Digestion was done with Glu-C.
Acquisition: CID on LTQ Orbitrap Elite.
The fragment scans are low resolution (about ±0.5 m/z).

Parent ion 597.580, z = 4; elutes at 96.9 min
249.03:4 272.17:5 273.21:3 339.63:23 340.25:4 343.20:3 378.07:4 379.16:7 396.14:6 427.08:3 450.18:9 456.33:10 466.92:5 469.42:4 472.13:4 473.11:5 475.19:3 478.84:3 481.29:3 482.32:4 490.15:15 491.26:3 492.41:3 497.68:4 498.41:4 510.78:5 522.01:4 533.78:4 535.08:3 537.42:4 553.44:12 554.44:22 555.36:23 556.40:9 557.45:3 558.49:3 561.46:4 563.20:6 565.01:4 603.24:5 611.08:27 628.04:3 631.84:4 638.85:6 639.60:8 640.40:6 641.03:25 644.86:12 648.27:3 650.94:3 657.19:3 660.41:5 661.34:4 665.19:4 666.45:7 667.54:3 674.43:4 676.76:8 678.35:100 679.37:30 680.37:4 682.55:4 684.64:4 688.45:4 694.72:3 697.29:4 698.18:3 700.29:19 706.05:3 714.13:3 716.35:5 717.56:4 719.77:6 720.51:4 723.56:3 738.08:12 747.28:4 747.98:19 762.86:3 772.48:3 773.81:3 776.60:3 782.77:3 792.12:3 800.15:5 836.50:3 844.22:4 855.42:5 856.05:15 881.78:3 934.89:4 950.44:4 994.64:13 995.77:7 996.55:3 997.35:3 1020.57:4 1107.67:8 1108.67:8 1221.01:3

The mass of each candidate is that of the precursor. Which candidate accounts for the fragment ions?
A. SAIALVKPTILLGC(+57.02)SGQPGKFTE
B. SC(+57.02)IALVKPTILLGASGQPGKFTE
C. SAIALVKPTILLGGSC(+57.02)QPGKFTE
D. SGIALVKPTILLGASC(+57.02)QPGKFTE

Answer: A (SAIALVKPTILLGC(+57.02)SGQPGKFTE). The number of matched b and y ions is 29 for A, 15 for B, 27 for C and 14 for D.

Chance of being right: 99%
Ions assigned:
  249.03 y_2+
  396.14 y_3+
  678.35 y_6+
  339.63 y_6++
  950.44 y_9+
  641.03 y_12++
  644.86 y_18+++
  272.17 b_3+
  343.20 b_4+
  456.33 b_5+
  555.36 b_6+
  994.64 b_10+
  1107.67 b_11+
  554.44 b_11++
  611.08 b_12++
  666.45 b_7-NH3+
  738.08 y_21-H2O+++ or y_21-NH3+++
  556.40 b_6+ isotope
  667.54 b_7-NH3+ isotope
  679.37 y_6+ isotope
  995.77 b_10+ isotope